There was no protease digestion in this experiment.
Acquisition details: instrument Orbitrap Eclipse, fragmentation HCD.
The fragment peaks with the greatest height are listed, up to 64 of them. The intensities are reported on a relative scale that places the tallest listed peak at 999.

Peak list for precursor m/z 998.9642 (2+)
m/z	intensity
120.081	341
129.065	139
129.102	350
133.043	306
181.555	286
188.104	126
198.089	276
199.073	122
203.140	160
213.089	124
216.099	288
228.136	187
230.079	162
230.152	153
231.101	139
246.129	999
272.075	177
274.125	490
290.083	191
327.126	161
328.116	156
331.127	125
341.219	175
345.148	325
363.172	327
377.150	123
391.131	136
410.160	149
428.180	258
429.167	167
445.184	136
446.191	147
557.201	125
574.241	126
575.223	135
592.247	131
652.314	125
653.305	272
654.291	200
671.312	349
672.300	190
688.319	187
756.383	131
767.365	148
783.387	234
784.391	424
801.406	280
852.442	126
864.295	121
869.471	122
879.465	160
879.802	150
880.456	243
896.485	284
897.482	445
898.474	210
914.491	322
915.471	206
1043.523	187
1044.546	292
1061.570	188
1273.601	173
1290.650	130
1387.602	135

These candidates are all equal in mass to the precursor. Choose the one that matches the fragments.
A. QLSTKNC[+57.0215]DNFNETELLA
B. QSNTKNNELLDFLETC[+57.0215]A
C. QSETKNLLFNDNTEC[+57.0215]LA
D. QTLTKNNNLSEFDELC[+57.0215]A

Result: C, QSETKNLLFNDNTEC[+57.0215]LA. Matched b and y ion counts: 1 for A, 1 for B, 9 for C and 1 for D.

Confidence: 99%
Assigned peaks:
immonium F 120.081
immonium C(cam) 133.043
a2 188.104
b2-18 198.089
b2-17 199.073
y2 203.140
internal ET-18 213.089
b2 216.099
internal NL 228.136
internal ND 230.079
internal TK 230.152
internal ET 231.101
internal C[+57.0215]L-28 246.129
internal C[+57.0215]L 274.125
internal EC[+57.0215] 290.083
b3-18 327.126
b3-17 328.116
internal DNT 331.127
internal NLL 341.219
b3 345.148
y3 363.172
internal FND 377.150
internal TEC[+57.0215] 391.131
b4-18 428.180
b4-17 429.167
b4 446.191
b6-17 671.312
b6 688.319
y13-18^2 767.365
b7-17 784.391
b7 801.406
b8-18 896.485
b8-17 897.482
b8 914.491
b9-17 1044.546
b9 1061.570
b11-17 1273.601
b11 1290.650